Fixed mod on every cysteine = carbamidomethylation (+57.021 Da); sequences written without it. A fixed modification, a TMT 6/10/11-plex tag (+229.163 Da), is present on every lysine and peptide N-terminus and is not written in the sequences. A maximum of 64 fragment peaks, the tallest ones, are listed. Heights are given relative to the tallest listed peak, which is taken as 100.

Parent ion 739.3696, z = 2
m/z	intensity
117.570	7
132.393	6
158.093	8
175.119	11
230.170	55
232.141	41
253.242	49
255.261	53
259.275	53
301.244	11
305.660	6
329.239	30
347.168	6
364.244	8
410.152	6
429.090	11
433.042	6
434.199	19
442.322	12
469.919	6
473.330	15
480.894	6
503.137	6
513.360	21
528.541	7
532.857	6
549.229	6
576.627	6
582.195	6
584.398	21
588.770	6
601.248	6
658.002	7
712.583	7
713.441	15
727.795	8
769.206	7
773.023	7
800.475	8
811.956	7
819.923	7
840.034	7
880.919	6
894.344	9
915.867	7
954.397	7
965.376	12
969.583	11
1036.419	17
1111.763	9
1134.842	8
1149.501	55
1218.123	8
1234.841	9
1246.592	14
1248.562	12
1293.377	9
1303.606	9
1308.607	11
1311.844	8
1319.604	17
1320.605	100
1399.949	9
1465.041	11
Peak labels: 175.12 is y1 +R; 232.14 is y2 +G; 347.17 is y3 +D; 434.20 is y4 +S; 549.23 is y5 +D; 894.34 is y8 +ESE; 965.38 is y9 +A; 1036.42 is y10 +A; 1149.50 is y11 +L; 329.24 is b1 +V; 442.32 is b2 +L; 513.36 is b3 +A; 584.40 is b4 +A; 713.44 is b5 +E; 800.48 is b6 +S; 1246.59 is b10; 158.09 is y1-NH3; 301.24 is a1; 230.17 is tag ion
ID: VLAAESEDSDGR (very high, 99%)
Formula: C57[13C]4H101N16[15N]O25
Calculated mass: 1476.7259 Da
Explained intensity: 39%
Cleavages seen: 11 of 11
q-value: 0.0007
Source protein: EF-hand domain-containing protein (MGAL_10B062908, A0A8B6CHJ2)
Position in protein: 87-98
Taxon: Mytilus galloprovincialis
Neutral mass: 1476.725 Da
Residues the ladder does not order: none

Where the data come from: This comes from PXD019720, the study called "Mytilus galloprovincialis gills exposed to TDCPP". The analysed material came from Mytilus galloprovincialis. Conditions of this sample: run type: fraction series; material: gills; mixed conditions: control, solvent control (acetone) and TDCPP 10 µg/L at 7 and 28 days; extract: high pH reversed-phase peptide fraction; fraction: fraction 1. Enzymatic digestion was performed using trypsin. The instrument used was LTQ Orbitrap Elite.